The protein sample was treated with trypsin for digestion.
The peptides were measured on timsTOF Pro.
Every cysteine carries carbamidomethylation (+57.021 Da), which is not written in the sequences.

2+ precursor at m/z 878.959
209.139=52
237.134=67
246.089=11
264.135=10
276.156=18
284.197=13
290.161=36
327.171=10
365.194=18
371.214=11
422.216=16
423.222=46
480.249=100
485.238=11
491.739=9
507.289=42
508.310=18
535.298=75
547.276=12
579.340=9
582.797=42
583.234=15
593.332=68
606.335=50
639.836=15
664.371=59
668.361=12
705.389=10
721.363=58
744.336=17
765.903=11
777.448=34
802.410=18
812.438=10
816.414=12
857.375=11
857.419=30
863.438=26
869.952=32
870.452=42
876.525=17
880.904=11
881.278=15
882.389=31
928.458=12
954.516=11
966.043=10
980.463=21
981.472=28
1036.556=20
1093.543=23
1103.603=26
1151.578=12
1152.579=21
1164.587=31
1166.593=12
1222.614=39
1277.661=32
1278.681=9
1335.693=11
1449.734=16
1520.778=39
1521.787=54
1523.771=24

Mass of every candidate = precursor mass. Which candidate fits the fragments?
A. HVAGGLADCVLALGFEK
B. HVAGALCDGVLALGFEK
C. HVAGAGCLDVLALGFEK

A, sequence HVAGGLADCVLALGFEK.

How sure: high
Fragment annotation:
209.139  a2
237.134  b2
276.156  y2
284.197  int. VLA
290.161  b3-H2O
365.194  b4
422.216  b5
423.222  y3
480.249  y4
535.298  b6
547.276  b11^2+
582.797  b12^2+
593.332  y5
606.335  b7
664.371  y6
668.361  y12^2+
721.363  b8
777.448  y7
869.952  precursor-H2O^2+
870.452  precursor-NH3^2+
876.525  y8
980.463  b10
1036.556  y9
1093.543  b11
1151.578  y10
1164.587  b12
1222.614  y11
1277.661  b13
1335.693  y12
1449.734  y14
1520.778  y15
1521.787  y15 isotope